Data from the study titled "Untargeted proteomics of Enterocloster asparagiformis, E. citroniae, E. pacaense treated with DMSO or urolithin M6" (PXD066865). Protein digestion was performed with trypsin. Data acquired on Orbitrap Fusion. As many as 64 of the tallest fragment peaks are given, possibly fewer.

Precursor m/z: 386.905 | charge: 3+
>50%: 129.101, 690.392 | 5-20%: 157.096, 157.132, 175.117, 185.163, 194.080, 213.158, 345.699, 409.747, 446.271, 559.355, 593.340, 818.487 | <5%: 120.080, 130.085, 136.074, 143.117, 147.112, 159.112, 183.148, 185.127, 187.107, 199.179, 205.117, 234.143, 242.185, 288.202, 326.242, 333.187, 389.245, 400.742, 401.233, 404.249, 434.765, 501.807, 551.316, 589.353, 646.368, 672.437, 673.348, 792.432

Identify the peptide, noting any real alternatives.
GVALKPGFTLR
Confidence: 98%

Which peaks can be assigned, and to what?
129.101 → a2
690.392 → y6
409.747 → y7++
157.096 → b2
157.132 → AL-CO internal
175.117 → y1
345.699 → y6++
818.487 → y7
593.340 → y5
501.807 → y9++
242.185 → LK internal
389.245 → y3
401.233 → y7-NH3++
288.202 → y2
120.080 → imm F
185.127 → AL internal
400.742 → y7-H2O++

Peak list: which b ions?
b2.